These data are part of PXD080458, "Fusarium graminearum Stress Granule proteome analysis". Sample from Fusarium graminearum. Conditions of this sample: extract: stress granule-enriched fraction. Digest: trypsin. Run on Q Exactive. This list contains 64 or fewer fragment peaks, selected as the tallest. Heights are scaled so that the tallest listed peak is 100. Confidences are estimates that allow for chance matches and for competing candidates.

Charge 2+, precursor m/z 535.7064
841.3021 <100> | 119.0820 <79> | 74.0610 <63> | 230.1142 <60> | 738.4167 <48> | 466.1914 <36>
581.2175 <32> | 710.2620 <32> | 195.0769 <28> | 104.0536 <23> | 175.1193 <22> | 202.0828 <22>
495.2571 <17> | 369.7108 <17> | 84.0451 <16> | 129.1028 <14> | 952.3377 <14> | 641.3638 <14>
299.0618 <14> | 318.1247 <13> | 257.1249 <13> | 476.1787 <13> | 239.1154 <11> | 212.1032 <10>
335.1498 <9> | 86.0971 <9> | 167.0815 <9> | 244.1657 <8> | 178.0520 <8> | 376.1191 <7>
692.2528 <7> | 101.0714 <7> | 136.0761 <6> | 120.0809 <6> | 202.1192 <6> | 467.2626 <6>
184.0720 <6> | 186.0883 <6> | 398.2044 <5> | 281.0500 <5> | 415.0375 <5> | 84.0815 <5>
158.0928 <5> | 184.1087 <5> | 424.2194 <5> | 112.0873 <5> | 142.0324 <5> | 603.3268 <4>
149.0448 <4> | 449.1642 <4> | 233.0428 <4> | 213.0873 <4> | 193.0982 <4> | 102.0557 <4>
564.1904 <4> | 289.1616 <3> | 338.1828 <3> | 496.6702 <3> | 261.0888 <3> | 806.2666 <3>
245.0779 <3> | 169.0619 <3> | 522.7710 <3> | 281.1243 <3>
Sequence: TQMEDMC[Carbamidomethyl]R, high, 99%
Formula: C39H67N13O16S3
Error: -0.8 ppm
Share of listed intensity explained: 55%
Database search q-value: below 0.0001
Protein: Enoyl reductase (ER) domain-containing protein (FUG_LOCUS323973, A0A2H3FW58)
Location: 302-309
Organism: Gibberella zeae
Neutral mass: 1069.398 Da
Stretches of unproven order: T1-Q2
Peak assignments: 841.3021 (y6), 74.0610 (a1), 230.1142 (b2), 466.1914 (y3), 581.2175 (y4), 710.2620 (y5), 104.0536 (M immonium), 175.1193 (y1), 84.0451 (E-H2O immonium), 952.3377 (y7-NH3), 318.1247 (y2-NH3), 476.1787 (y7-H2O++), 212.1032 (b2-H2O), 335.1498 (y2), 376.1191 (int. MED), 692.2528 (y5-H2O), 101.0714 (Q immonium), 202.1192 (a2), 158.0928 (y1-NH3), 112.0873 (R-NH3 immonium), 449.1642 (y3-NH3), 213.0873 (b2-NH3), 102.0557 (E immonium), 564.1904 (y4-NH3), 261.0888 (int. ME), 245.0779 (int. ED)